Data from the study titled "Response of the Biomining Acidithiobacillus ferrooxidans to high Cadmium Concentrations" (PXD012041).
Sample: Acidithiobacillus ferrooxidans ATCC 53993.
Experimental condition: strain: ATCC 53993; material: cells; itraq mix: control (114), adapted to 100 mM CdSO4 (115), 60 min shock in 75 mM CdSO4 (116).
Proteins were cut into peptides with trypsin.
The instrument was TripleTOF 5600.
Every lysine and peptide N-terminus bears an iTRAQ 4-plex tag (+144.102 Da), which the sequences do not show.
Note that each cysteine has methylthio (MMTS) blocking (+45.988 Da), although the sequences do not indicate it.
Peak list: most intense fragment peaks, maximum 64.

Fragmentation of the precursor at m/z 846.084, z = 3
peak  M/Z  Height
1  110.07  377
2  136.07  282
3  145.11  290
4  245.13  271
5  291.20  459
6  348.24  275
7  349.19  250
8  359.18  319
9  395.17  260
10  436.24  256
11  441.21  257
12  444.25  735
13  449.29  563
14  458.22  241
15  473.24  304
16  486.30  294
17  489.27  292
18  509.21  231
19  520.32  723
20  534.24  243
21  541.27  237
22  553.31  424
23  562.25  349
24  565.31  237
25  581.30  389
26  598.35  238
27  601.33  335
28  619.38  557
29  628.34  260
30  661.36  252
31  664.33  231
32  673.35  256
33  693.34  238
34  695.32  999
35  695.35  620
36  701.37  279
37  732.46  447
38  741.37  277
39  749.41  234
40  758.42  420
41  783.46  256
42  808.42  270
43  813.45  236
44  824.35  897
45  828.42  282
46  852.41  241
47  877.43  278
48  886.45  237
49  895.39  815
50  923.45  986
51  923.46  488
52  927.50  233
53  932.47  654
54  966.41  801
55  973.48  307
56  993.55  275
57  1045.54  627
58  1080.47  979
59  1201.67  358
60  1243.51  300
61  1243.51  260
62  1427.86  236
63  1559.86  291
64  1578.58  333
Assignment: YQSGDEAANYACDLLLVATGK (prob. 99%)
Formula: C104[13C]6H174N26[15N]2O36S2 | Calculated mass: 2535.2229 Da | Backbone bonds with an ion: 12 of 20 | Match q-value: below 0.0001 | From protein: Dihydrolipoamide acetyltransferase component of pyruvate dehydrogenase complex (DN052_11580, A0A2W1K2N6) | Precursor neutral mass: 2535.230 Da | Residues whose order the peaks leave open: Y1-D5, A11-D13, G20-K21
Peak annotations: 348.24 is y2; 449.29 is y3; 520.32 is y4; 619.38 is y5; 732.46 is y6; 695.32 is b5; 824.35 is b6; 895.39 is b7; 966.41 is b8; 1080.47 is b9; 1243.51 is b10; 1578.58 is b13; 136.07 is Imm-Y; 145.11 is intact tag